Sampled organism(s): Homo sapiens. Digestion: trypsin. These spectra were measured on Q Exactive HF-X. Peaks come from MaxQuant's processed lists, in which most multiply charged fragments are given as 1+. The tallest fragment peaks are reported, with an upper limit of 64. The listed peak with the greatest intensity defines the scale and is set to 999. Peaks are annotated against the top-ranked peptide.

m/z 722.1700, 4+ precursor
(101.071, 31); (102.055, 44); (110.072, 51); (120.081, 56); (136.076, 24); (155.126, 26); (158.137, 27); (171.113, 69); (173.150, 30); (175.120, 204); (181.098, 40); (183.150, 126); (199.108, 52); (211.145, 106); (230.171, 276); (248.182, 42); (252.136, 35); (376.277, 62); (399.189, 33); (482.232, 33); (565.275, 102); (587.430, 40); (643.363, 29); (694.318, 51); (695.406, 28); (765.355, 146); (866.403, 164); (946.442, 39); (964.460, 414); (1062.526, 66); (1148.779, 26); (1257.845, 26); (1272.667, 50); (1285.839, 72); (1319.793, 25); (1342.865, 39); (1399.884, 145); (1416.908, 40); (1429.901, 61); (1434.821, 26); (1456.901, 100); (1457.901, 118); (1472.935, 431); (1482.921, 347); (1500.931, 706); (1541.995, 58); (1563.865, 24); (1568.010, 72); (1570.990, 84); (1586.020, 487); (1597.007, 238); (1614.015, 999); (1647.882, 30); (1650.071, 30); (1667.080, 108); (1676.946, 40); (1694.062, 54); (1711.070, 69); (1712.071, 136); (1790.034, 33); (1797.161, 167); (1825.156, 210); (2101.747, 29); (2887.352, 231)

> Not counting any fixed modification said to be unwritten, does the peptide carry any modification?
Yes, it bears a TMT 6/10/11-plex tag on the N-terminus, a TMT 6/10/11-plex tag on K1 and a TMT 6/10/11-plex tag on K4.

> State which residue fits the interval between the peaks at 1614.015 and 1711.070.
The gap amounts to 97.055; the matching residue is proline (P) at residue mass 97.053.

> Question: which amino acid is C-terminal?
Arginine (R)

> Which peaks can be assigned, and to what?
| m/z | ion |
|---|---|
| 175.120 | y1 +R |
| 565.275 | y4 +FQD |
| 694.318 | y5 +E |
| 765.355 | y6 +A |
| 866.403 | y7 +T |
| 482.232 | y8++ +P |
| 1062.526 | y9 +V |
| 1272.667 | y11 +PI |
| 587.430 | b1 +(tmt)-K(tmt) |
| 1148.779 | b4 +FGK(tmt) |
| 1285.839 | b5 +H |
| 1342.865 | b6 +G |
| 1399.884 | b7 +G |
| 1500.931 | b8 +T |
| 1614.015 | b9 +I |
| 1711.070 | b10 +P |
| 1482.921 | b8-H2O |
| 1257.845 | a5 |
| 1472.935 | a8 |
| 1586.020 | a9 |
| 171.113 | int(PT-CO) |
| 181.098 | int(PT-H2O) |
| 183.150 | int(IP-CO) |
| 199.108 | int(PT) |
| 211.145 | int(IP) |
| 399.189 | int(PTAE) |
| 101.071 | imm Q |
| 102.055 | imm E |
| 110.072 | imm H |
| 120.081 | imm F |
| 230.171 | intact tag |
| 1712.071 | b10 iso1 |

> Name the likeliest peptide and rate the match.
1) (tmt)-K(tmt)FGK(tmt)HGGTIPIVPTAEFQDR [0.99]